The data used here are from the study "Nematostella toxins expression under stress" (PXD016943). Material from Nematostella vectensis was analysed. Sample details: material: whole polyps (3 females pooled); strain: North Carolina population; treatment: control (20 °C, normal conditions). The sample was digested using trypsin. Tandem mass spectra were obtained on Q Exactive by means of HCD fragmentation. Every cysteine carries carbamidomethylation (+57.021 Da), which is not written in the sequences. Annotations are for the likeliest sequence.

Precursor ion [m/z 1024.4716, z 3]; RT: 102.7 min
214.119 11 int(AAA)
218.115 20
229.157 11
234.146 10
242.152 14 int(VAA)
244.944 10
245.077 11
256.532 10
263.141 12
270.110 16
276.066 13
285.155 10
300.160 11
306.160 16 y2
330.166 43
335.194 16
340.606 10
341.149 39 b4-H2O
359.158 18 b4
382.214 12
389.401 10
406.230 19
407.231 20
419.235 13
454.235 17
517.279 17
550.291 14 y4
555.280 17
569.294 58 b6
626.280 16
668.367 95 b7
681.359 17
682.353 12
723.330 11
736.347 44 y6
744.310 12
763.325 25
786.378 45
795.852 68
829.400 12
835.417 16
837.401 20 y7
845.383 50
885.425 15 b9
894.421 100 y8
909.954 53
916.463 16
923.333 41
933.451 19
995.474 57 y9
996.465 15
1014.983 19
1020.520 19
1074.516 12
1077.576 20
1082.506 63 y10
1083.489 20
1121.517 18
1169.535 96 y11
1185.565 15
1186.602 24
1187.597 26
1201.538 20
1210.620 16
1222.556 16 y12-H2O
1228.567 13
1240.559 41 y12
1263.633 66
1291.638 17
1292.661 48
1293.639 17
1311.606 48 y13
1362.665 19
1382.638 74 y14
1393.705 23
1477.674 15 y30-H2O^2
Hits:
* VGDSPIVGCGGYADNQVAAASSTGTGEMIMR | 0.99
Modified residues: only the fixed ones | Monoisotopic mass: 3070.3794 Da | Precursor mass error: +4.4 ppm | Bond coverage: 15 of 30 | Source protein: Uncharacterized protein (NEMVEDRAFT_v1g160405, A7RM62) | Organism: Nematostella vectensis | Measured neutral mass: 3070.393 Da | Residues whose order the peaks leave open: V1-S4, P5-I6, G8-C9, G10-V17, G26-E27, M28-I29, M30-R31